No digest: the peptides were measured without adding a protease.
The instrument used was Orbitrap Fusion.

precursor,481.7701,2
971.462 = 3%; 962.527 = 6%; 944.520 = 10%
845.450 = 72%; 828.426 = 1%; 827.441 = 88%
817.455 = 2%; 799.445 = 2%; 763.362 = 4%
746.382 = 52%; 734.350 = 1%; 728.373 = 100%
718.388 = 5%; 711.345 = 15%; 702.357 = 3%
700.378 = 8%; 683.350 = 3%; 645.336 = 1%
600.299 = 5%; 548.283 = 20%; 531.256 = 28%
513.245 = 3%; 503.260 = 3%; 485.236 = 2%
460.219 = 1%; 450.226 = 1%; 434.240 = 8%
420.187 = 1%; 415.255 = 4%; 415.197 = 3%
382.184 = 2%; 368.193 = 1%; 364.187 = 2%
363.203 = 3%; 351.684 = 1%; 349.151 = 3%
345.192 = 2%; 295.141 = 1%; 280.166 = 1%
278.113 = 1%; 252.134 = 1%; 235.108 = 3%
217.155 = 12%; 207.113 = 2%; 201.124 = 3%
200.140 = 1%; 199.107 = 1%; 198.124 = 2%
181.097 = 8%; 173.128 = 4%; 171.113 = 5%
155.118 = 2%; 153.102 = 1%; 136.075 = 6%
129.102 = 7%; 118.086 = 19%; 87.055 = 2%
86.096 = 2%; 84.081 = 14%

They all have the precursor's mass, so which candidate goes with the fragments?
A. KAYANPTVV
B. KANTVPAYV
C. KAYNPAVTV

KAYANPTVV, labeled A. A count of matched b and y ions gives 10 for A, 3 for B and 5 for C.

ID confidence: firm
Assigned peaks: 118.086 [y1] | 217.155 [y2] | 415.255 [y4] | 200.140 [b2] | 363.203 [b3] | 434.240 [b4] | 548.283 [b5] | 645.336 [b6] | 746.382 [b7] | 845.450 [b8] | 345.192 [b3-H2O] | 531.256 [b5-NH3] | 728.373 [b7-H2O] | 827.441 [b8-H2O] | 828.426 [b8-NH3] | 718.388 [a7] | 817.455 [a8] | 962.527 [p] | 171.113 [internal-PT-CO] | 173.128 [internal-TV-CO] | 181.097 [internal-PT-H2O] | 199.107 [internal-PT] | 201.124 [internal-TV] | 207.113 [internal-AY-CO] | 235.108 [internal-AY] | 349.151 [internal-YAN] | 420.187 [internal-AYAN] | 84.081 [imm(K-NH3)] | 87.055 [imm(N)] | 136.075 [imm(Y)]